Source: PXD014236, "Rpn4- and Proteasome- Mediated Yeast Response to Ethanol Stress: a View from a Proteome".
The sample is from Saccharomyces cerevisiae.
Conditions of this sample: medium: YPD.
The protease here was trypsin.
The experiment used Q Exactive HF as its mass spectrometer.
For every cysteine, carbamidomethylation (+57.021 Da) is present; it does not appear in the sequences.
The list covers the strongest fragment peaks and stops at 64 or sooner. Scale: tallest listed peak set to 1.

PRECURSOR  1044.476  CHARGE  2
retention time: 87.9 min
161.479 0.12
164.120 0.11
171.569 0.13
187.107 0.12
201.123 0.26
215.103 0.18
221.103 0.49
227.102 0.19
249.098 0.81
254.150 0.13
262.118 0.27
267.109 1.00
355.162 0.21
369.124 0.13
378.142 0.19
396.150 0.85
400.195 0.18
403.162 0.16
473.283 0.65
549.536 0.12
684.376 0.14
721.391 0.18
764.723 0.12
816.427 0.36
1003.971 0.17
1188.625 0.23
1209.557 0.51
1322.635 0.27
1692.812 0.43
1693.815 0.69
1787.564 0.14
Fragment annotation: 473.283 (y5), 816.427 (y8 +EVD), 1209.557 (y11 +FMD), 1322.635 (y12 +I), 1692.812 (y15 +PCI), 267.109 (b2 +EH), 396.150 (b3 +E), 249.098 (b2-H2O), 378.142 (b3-H2O), 187.107 (int. VD-CO), 215.103 (int. VD), 227.102 (int. EP), 1693.815 (y15+i)
Putative peptide: EHEPCIIFMDEVDAIGGR
Match probability: 90%
Runners-up: none in contention
Calculated monoisotopic mass: 2086.9452 Da; Matched intensity: 65%; Species: Saccharomyces cerevisiae; Residues the ladder does not order: E1-H2, P4-I6, F8-D10, E11-D13, A14-R18